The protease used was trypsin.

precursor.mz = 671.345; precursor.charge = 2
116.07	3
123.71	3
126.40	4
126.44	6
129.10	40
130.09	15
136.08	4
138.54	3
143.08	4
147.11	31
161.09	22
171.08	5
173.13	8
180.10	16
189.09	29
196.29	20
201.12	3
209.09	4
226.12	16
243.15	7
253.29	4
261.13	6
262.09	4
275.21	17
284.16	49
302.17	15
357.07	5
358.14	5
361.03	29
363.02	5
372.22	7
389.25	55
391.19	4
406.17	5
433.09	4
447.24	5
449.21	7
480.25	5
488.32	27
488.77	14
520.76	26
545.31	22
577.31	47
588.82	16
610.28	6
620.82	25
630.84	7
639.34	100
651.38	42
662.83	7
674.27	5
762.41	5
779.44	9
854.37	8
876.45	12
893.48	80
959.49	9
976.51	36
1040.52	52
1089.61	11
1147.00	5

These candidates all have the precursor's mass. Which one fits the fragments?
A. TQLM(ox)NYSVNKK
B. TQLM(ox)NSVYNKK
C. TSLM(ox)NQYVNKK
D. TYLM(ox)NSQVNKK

Answer: C
In terms of matched b and y ions, the counts are 6 for A, 5 for B, 16 for C and 6 for D.

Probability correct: 99%
Labelled peaks: 129.10 [y(1)-18], 130.09 [y(1)-17], 136.08 [imm(Y)], 147.11 [y(1)], 161.09 [a(2)], 171.08 [b(2)-18], 173.13 [internal SL-28], 189.09 [b(2)], 201.12 [internal SL], 243.15 [internal NK], 261.13 [internal LM(ox)], 262.09 [internal M(ox)N], 275.21 [y(2)], 284.16 [b(3)-18], 302.17 [b(3)], 372.22 [y(3)-17], 389.25 [y(3)], 406.17 [internal NQY], 447.24 [y(7)^2], 449.21 [b(4)], 488.32 [y(4)], 488.77 [y(8)-64^2], 520.76 [y(8)^2], 545.31 [y(9)-64^2], 577.31 [y(9)^2], 588.82 [y(10)-64^2], 620.82 [y(10)^2], 639.34 [prec-64^2], 651.38 [y(5)], 662.83 [prec-17^2], 762.41 [y(6)-17], 779.44 [y(6)], 854.37 [b(7)], 876.45 [y(7)-17], 893.48 [y(7)], 976.51 [y(8)-64], 1040.52 [y(8)], 1089.61 [y(9)-64]